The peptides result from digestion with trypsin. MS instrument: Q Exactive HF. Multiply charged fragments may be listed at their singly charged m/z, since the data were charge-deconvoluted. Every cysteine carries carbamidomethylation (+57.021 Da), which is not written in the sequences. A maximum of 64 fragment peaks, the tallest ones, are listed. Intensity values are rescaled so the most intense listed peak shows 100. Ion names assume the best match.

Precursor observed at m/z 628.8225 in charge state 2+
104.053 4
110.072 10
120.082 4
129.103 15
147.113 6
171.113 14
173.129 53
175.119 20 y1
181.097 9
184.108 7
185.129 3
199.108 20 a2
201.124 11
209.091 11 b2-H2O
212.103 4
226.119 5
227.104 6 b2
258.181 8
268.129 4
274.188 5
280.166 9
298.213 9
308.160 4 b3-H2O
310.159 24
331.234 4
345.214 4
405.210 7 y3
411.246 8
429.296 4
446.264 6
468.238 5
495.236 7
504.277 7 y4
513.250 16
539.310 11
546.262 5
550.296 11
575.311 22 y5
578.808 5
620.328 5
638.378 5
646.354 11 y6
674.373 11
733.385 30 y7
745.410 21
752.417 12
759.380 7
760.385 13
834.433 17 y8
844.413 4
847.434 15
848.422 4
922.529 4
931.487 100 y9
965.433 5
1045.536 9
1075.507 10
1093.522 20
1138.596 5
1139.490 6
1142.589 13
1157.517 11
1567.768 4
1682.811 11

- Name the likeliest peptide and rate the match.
  EPVPTSAAVTER
Estimated probability: 0.99

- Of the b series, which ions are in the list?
  b2.

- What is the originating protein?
  Altered inheritance of mitochondria protein 21 (SMACR_03393, A0A8S8ZTY2), residues 669 to 680.